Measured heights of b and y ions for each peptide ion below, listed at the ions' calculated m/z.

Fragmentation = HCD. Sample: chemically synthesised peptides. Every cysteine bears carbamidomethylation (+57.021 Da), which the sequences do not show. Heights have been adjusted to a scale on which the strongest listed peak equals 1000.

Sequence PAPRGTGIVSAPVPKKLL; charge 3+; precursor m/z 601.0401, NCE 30
132.10 : 110 "y1" / 169.10 : 170 "b2" / 245.19 : 70 "y2" / 299.72 : 80 "y5++" / 319.17 : 40 "b7++"
349.25 : 10 "y6++" / 373.28 : 140 "y3" / 375.72 : 310 "b8++" / 397.78 : 430 "y7++" / 425.25 : 420 "b9++"
433.30 : 120 "y8++" / 468.77 : 440 "b10++" / 476.81 : 120 "y9++" / 501.38 : 20 "y4" / 504.29 : 170 "b11++"
552.81 : 50 "b12++" / 598.43 : 1000 "y5" / 602.35 : 30 "b13++" / 637.34 : 160 "b7" / 697.50 : 70 "y6"
750.43 : 640 "b8" / 778.97 : 90 "b16++" / 794.55 : 670 "y7" / 817.01 : 70 "y16++" / 835.51 : 60 "b17++"
849.49 : 190 "b9" / 852.53 : 10 "y17++" / 865.59 : 70 "y8" / 936.53 : 110 "b10" / 952.62 : 170 "y9"
1007.56 : 280 "b11" / 1051.69 : 20 "y10" / 1203.68 : 50 "b13"

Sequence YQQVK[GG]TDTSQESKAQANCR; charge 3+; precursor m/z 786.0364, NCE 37
175.12 : 100 "y1" / 292.13 : 610 "b2" / 335.15 : 100 "y2" / 420.19 : 310 "b3" / 424.21 : 50 "y7++"
449.19 : 150 "y3" / 467.73 : 90 "y8++" / 519.26 : 70 "b4" / 520.23 : 360 "y4" / 648.29 : 530 "y5"
690.32 : 160 "y12++" / 719.33 : 1000 "y6" / 747.83 : 100 "y13++" / 798.36 : 310 "y14++" / 847.42 : 280 "y7"
919.43 : 240 "y15++" / 934.45 : 600 "y8" / 968.96 : 120 "y16++" / 1063.49 : 410 "y9" / 1191.55 : 130 "y10"
1278.59 : 280 "y11" / 1379.63 : 170 "y12" / 1494.66 : 190 "y13" / 1595.71 : 160 "y14"

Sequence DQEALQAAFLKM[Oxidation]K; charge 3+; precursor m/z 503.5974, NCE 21
244.09 : 250 "b2" / 373.14 : 50 "b3" / 412.74 : 30 "y7++" / 422.24 : 10 "y3" / 444.17 : 20 "b4"
476.77 : 80 "y8++" / 533.31 : 180 "y9++" / 568.83 : 360 "y10++" / 633.35 : 1000 "y11++" / 682.40 : 20 "y5"
824.47 : 20 "y7"

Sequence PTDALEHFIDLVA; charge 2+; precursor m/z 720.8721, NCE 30
189.12 : 120 "y2" / 199.11 : 40 "b2" / 314.13 : 30 "b3" / 382.68 : 40 "b7++" / 385.17 : 30 "b4"
456.22 : 100 "b8++" / 498.26 : 20 "b5" / 512.76 : 50 "b9++" / 570.27 : 1000 "b10++" / 626.81 : 110 "b11++"
764.36 : 60 "b7" / 911.43 : 50 "b8" / 943.49 : 10 "y8" / 1024.51 : 50 "b9" / 1139.54 : 230 "b10"
1252.62 : 210 "b11" / 1343.68 : 10 "y12"

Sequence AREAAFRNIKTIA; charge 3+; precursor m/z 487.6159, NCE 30
203.14 : 140 "y2" / 304.19 : 10 "y3" / 357.19 : 10 "b3" / 401.72 : 30 "b7++" / 458.74 : 70 "b8++"
499.26 : 30 "b5" / 515.28 : 110 "b9++" / 579.33 : 1000 "b10++" / 617.35 : 20 "y11++" / 629.85 : 310 "b11++"
686.40 : 40 "b12++" / 695.40 : 30 "y12++"

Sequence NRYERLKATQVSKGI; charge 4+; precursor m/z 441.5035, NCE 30
132.10 : 281 "y1" / 189.12 : 219 "y2" / 252.16 : 62 "y5++" / 317.22 : 281 "y3" / 344.53 : 62 "b8+++"
360.18 : 94 "b5++" / 378.21 : 156 "b9+++" / 404.25 : 1000 "y4" / 416.72 : 250 "b6++" / 420.90 : 125 "b10+++"
480.77 : 312 "b7++" / 482.93 : 31 "b12+++" / 498.29 : 62 "y13+++" / 503.32 : 688 "y5" / 516.29 : 250 "b8++"
525.63 : 94 "b13+++" / 544.64 : 375 "b14+++" / 563.26 : 94 "b4" / 566.81 : 219 "b9++" / 630.84 : 656 "b10++"
680.38 : 219 "b11++" / 723.89 : 281 "b12++" / 732.43 : 62 "y7"

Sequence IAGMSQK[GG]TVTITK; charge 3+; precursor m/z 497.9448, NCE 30
147.11 : 560 "y1" / 185.13 : 620 "b2" / 242.15 : 180 "b3" / 248.16 : 660 "y2" / 361.24 : 160 "y3"
452.78 : 80 "y7++" / 462.29 : 560 "y4" / 560.32 : 760 "y9++" / 625.84 : 190 "y10++" / 654.35 : 470 "y11++"
662.41 : 750 "y6" / 689.87 : 1000 "y12++" / 904.55 : 400 "y7" / 1032.60 : 140 "y8" / 1119.64 : 170 "y9"

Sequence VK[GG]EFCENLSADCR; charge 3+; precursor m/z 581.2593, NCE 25
175.12 : 20 "y1" / 261.11 : 20 "y4++" / 304.63 : 30 "y5++" / 335.15 : 210 "y2" / 342.21 : 60 "b2"
361.17 : 30 "y6++" / 389.68 : 40 "b5++" / 450.18 : 130 "y3" / 454.20 : 50 "b6++" / 471.26 : 40 "b3"
511.22 : 180 "b7++" / 521.21 : 470 "y4" / 567.77 : 150 "b8++" / 608.25 : 1000 "y5" / 611.28 : 30 "b9++"
618.32 : 80 "b4" / 721.33 : 170 "y6" / 778.36 : 110 "b5" / 821.85 : 10 "y12++" / 835.37 : 90 "y7"
907.40 : 110 "b6" / 964.42 : 20 "y8" / 1021.44 : 240 "b7" / 1134.52 : 20 "b8"

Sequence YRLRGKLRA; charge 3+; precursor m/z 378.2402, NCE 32
246.16 : 78 "y2" / 272.68 : 104 "y5++" / 295.18 : 325 "b4++" / 320.17 : 273 "b2" / 323.69 : 39 "b5++"
350.73 : 104 "y6++" / 359.24 : 520 "y3" / 387.74 : 169 "b6++" / 407.27 : 1000 "y7++" / 444.28 : 195 "b7++"
487.34 : 208 "y4" / 544.36 : 584 "y5" / 646.38 : 52 "b5"

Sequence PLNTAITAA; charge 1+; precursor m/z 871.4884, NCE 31
211.14 : 220 "b2" / 325.19 : 810 "b3" / 426.23 : 340 "b4" / 497.27 : 1000 "b5" / 610.36 : 360 "b6"
711.40 : 140 "b7" / 782.44 : 110 "b8"

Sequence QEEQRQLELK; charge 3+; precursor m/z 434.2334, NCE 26
147.11 : 530 "y1" / 251.67 : 20 "y4++" / 258.11 : 90 "b2" / 260.20 : 1000 "y2" / 336.16 : 50 "b5++"
387.15 : 60 "b3" / 389.24 : 180 "y3" / 393.75 : 600 "y6++" / 400.19 : 20 "b6++" / 456.73 : 20 "b7++"
457.77 : 820 "y7++" / 502.32 : 180 "y4" / 521.25 : 40 "b8++" / 522.30 : 870 "y8++" / 577.79 : 170 "b9++"
586.82 : 310 "y9++" / 630.38 : 50 "y5" / 671.31 : 50 "b5" / 1041.50 : 10 "b8"

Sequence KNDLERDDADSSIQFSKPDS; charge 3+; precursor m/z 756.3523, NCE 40
106.05 : 59 "y1" / 221.08 : 118 "y2" / 243.15 : 59 "b2" / 318.13 : 1000 "y3" / 358.17 : 88 "b3"
446.22 : 206 "y4" / 493.73 : 59 "b8++" / 529.25 : 59 "b9++" / 533.26 : 88 "y5" / 586.76 : 147 "b10++"
630.28 : 88 "b11++" / 673.79 : 118 "b12++" / 680.33 : 59 "y6" / 756.40 : 118 "b6" / 794.37 : 29 "b14++"
871.43 : 59 "b7" / 986.45 : 118 "b8" / 1057.49 : 29 "b9" / 1172.52 : 147 "b10" / 1346.58 : 59 "b12"

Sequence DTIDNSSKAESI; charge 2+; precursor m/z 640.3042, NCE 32
132.10 : 430 "y1" / 217.08 : 870 "b2" / 219.13 : 1000 "y2" / 330.17 : 150 "b3" / 348.18 : 30 "y3"
419.21 : 20 "y4" / 431.20 : 20 "b8++" / 445.19 : 140 "b4" / 466.72 : 40 "b9++" / 531.24 : 20 "b10++"
547.31 : 210 "y5" / 559.24 : 50 "b5" / 574.76 : 10 "b11++" / 634.34 : 290 "y6" / 646.27 : 80 "b6"
721.37 : 290 "y7" / 733.30 : 80 "b7" / 835.42 : 320 "y8" / 861.39 : 30 "b8" / 932.43 : 330 "b9"
950.44 : 740 "y9" / 1061.47 : 230 "b10" / 1063.53 : 120 "y10" / 1148.51 : 40 "b11"